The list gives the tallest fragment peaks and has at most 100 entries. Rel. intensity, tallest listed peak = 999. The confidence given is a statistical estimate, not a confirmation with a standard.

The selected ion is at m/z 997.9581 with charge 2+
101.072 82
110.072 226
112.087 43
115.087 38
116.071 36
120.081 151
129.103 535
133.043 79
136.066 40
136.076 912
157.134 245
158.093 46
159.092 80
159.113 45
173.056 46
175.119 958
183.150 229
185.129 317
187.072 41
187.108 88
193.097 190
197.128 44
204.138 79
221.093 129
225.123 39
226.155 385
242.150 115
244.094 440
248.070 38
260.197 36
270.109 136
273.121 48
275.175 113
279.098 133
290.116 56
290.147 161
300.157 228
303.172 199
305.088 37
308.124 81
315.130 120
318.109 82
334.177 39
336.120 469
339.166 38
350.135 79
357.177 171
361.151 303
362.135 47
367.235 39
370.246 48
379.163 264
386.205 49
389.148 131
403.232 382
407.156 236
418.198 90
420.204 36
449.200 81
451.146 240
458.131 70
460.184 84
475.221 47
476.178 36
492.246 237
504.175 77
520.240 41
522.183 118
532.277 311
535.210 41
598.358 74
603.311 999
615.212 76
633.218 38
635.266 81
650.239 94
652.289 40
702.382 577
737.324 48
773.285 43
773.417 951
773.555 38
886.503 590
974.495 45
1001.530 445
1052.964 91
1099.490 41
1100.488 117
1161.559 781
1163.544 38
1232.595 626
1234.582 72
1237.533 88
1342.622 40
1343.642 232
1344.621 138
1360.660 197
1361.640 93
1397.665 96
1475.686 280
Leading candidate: IADGYDQAC[Carbamidomethyl]DIAVAELDR
Confidence: 0.99
Mods: carbamidomethylation on C9
Calculated mass: 1993.9051 Da
Explained intensity: 69%
Bonds covered: 16 of 17
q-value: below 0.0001
Source protein: T-complex protein 1 subunit epsilon (NCU03980, Q7RXK1)
Protein positions: 138-155
Species: Neurospora crassa
Observed mass: 1993.902 Da
Identified fragments: 101.072 is imm. Q, 112.087 is imm. R-NH3, 133.043 is imm. C(cam), 136.076 is imm. Y, 157.134 is a2, 158.093 is y1-NH3, 173.056 is int DG, 175.119 is y1, 185.129 is b2, 187.072 is int AD, 193.097 is int GY-CO, 221.093 is int GY, 242.150 is int AVA, 244.094 is int DQ, 273.121 is y2-NH3, 279.098 is int YD, 290.147 is y2, 300.157 is b3, 315.130 is int DQA, 336.120 is int DGY, 339.166 is b4-H2O, 357.177 is b4, 386.205 is y3-NH3, 389.148 is int C[Carbamidomethyl]DI, 403.232 is y3, 407.156 is int YDQ, 451.146 is int DGYD, 460.184 is int AC[Carbamidomethyl]DI, 492.246 is a5, 520.240 is b5, 532.277 is y4, 603.311 is y5, 635.266 is b6, 702.382 is y6, 773.417 is y7, 886.503 is y8, 1001.530 is y9, 1161.559 is y10, 1232.595 is y11, 1343.642 is y12-NH3, 1360.660 is y12, 1475.686 is y13

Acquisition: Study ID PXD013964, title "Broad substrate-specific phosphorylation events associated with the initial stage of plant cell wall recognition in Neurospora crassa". Sample source (organism): Neurospora crassa. The sample: strain: FGSC 2489; genotype: wild type; medium: Vogel's salts, pre-grown on 2% sucrose; treatment: cellobiose; dose: 0.5%; time: 2 minute. Protein digestion was performed with trypsin. Which instrument? Q Exactive.